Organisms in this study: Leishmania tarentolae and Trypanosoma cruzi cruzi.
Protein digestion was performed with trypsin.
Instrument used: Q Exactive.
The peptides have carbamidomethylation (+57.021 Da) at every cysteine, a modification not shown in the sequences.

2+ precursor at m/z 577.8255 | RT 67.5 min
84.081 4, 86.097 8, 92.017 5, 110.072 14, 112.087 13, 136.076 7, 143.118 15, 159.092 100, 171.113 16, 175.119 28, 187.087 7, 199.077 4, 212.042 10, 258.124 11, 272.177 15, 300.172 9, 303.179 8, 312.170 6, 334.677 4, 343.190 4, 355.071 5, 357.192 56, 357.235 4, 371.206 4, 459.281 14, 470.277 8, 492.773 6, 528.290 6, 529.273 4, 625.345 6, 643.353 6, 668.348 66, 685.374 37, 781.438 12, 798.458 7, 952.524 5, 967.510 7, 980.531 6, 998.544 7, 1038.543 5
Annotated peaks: 159.092 -> imm W, 668.348 -> y5-17, 357.192 -> b3, 685.374 -> y5, 175.119 -> y1, 171.113 -> b2, 143.118 -> a2, 272.177 -> int(WL-28), 459.281 -> y3, 112.087 -> imm R-17, 781.438 -> y6-17, 258.124 -> int(AW), 300.172 -> int(WL), 303.179 -> y2, 470.277 -> b4, 86.097 -> imm L/I, 798.458 -> y6, 967.510 -> y7-17, 980.531 -> b8, 492.773 -> y7^2, 528.290 -> y8^2, 1038.543 -> y8-17, 343.190 -> y5^2, 371.206 -> int(AWL), 334.677 -> y5-17^2
Likeliest peptide: VAWLPERQR
Certainty: near certain
Competing matches: n/a
Formula: C52H83N17O13 | Monoisotopic mass: 1153.6356 Da | Error: +0.7 ppm | Intensity explained: 83% | Source protein: Uncharacterized protein (LtaPh_1507700, A0A640KDV4) | Residues: 508-516